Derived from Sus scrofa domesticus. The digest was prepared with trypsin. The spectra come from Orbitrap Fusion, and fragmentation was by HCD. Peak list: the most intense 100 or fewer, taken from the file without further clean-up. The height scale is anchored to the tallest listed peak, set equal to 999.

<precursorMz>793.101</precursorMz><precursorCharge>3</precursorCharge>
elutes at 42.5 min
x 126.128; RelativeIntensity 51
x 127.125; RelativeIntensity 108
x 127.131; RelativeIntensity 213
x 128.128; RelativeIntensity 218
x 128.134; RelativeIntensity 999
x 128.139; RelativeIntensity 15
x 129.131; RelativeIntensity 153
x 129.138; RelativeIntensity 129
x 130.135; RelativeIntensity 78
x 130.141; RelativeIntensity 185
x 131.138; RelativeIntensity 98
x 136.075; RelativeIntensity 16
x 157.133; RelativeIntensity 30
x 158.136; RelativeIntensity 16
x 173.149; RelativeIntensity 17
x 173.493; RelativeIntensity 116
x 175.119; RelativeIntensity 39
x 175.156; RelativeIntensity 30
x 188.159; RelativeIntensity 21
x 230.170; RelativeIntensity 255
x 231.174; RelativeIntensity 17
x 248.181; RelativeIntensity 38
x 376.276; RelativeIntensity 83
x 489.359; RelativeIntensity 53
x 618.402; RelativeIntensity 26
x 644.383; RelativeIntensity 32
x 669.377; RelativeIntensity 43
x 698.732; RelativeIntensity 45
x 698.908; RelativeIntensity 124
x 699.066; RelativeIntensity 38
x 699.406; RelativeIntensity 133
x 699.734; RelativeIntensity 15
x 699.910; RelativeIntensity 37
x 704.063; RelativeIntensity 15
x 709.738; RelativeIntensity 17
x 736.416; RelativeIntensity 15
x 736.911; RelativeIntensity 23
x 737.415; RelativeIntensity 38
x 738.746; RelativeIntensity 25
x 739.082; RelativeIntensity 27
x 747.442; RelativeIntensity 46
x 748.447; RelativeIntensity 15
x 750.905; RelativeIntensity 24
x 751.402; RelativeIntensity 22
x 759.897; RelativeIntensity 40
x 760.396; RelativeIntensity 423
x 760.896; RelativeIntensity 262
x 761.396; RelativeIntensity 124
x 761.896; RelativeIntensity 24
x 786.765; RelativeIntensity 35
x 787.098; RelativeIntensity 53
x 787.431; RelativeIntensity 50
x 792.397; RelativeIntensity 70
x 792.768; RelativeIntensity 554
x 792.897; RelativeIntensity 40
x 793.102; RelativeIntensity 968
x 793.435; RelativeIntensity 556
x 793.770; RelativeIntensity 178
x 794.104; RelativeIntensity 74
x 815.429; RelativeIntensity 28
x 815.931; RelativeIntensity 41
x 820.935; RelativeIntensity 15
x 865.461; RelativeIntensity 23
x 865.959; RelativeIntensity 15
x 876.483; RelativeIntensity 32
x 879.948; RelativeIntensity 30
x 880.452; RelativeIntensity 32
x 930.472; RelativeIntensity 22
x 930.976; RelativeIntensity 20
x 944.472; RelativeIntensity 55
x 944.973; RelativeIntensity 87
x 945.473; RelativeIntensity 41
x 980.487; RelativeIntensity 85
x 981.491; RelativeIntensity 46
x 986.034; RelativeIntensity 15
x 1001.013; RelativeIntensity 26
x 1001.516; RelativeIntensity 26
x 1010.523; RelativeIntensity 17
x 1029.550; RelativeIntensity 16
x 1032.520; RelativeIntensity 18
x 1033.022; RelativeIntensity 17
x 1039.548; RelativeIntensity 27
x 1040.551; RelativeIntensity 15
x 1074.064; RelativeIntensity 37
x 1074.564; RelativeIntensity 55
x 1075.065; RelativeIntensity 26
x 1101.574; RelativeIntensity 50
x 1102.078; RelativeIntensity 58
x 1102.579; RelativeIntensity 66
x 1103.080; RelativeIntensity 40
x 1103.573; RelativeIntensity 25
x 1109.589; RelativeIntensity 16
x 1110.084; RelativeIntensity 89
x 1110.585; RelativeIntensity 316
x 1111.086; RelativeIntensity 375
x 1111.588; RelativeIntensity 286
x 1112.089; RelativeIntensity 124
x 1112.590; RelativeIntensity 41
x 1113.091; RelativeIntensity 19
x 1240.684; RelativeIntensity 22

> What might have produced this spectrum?
YSEK(tmt)EDK(tmt)YEEEIK(tmt)
Certainty: 90%
Other candidates: -

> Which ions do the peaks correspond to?
376.276 → y1
489.359 → y2
618.402 → y3
747.442 → y4
876.483 → y5
1039.548 → y6
698.908 → y7^2
820.935 → y9^2
737.415 → b4
815.931 → b9^2
944.973 → b11^2
136.075 → immonium Y
230.170 → cleaved tag
126.128 → reporter ion
127.125 → reporter ion
127.131 → reporter ion
128.128 → reporter ion
128.134 → reporter ion
128.139 → reporter ion
129.131 → reporter ion
129.138 → reporter ion
130.135 → reporter ion
130.141 → reporter ion
131.138 → reporter ion
231.174 → cleaved tag iso1
699.406 → y7^2 iso1
699.910 → y7^2 iso2
748.447 → y4 iso1
945.473 → b11^2 iso1
1040.551 → y6 iso1

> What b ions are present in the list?
b4, b9 and b11.

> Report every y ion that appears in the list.
y1, y2, y3, y4, y5, y6, y7 and y9.

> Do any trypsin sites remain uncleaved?
2: after K4 and K7.

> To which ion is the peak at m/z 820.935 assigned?
m/z 820.935 is identified as y9^2, representing the last 9 residues (EDKYEEEIK), charge 2+.